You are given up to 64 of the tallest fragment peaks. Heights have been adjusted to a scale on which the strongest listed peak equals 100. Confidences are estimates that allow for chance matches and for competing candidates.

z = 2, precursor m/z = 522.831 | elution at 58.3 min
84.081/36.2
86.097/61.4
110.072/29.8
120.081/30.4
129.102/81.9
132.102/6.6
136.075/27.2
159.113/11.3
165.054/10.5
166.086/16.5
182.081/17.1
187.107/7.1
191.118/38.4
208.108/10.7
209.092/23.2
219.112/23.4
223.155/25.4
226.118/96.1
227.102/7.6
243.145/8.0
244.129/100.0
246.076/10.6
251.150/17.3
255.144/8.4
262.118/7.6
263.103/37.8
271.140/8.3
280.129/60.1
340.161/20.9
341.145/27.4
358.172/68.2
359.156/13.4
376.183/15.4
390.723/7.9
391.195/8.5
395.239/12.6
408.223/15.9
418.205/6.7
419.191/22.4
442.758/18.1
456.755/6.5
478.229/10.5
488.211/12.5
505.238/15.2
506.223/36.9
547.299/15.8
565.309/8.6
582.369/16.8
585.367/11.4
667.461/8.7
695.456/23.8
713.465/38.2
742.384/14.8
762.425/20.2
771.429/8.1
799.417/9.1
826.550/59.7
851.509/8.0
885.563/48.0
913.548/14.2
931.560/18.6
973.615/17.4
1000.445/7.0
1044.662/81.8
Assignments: 84.081: K-NH3 immonium, 86.097: L/I immonium, 120.081: F immonium, 132.102: y1, 191.118: a2, 219.112: b2, 585.367: y5, 695.456: y6-H2O, 713.465: y6, 826.550: y7, 973.615: y8
Putative IDs: {"AFIKRTPVI": "99%"}
PTMs: none
Monoisotopic mass: 1043.6492 Da
Explained intensity: 22%
Cleavages seen: 5 of 8
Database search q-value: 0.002
Protein: Cytoplasmic dynein 1 heavy chain 1 (DYNC1H1, Q14204)
Location: 117-125
Observed mass: 1043.647 Da

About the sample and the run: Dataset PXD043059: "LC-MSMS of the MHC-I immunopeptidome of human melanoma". Species of origin: Homo sapiens. Conditions of this sample: extract: MHC class I immunoprecipitated peptides. Digestion enzyme: none used. Spectrometer: orbitrap.